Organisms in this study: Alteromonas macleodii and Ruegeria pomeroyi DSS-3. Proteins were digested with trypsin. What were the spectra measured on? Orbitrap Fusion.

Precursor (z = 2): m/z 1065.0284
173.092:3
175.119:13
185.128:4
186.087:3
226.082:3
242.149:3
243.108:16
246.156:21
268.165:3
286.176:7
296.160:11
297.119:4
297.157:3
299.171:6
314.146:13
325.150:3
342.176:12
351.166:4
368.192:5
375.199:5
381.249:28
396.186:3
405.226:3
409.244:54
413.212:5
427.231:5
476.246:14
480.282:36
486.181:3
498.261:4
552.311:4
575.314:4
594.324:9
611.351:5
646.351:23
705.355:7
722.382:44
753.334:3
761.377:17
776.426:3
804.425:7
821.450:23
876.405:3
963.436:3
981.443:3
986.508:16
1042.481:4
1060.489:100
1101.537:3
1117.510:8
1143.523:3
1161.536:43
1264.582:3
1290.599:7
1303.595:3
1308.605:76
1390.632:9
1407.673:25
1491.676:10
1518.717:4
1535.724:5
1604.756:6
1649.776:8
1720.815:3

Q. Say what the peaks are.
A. y1 = 175.12, y2 = 246.16, y3 = 375.20, y4 = 476.25, y5 = 575.31, y6 = 646.35, y7 = 761.38, y8 = 876.41, y9 = 963.44, y10 = 1060.49, y11 = 1161.54, y12 = 1308.61, y13 = 1407.67, y14 = 1535.72, y15 = 1649.78, y16 = 1720.82, b3 = 296.16, b4 = 409.24, b5 = 480.28, b6 = 594.32, b7 = 722.38, b8 = 821.45, y10-18 = 1042.48, y11-18 = 1143.52, y12-18 = 1290.60, y14-17 = 1518.72, b7-17 = 705.36, b8-17 = 804.43, a3 = 268.17, a4 = 381.25, internal IA = 185.13, internal AN = 186.09, internal NQ = 243.11, internal LAN = 299.17, internal ANQ = 314.15, internal NQV = 342.18, internal ANQV = 413.21, internal LANQ = 427.23, internal PSDDA = 486.18

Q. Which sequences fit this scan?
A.
1. (pyro)-QIALANQVFTPSDDAVTEAR | 99%

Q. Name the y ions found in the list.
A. y1, y2, y3, y4, y5, y6, y7, y8, y9, y10, y11, y12, y13, y14, y15 and y16.

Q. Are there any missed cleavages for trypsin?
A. None present.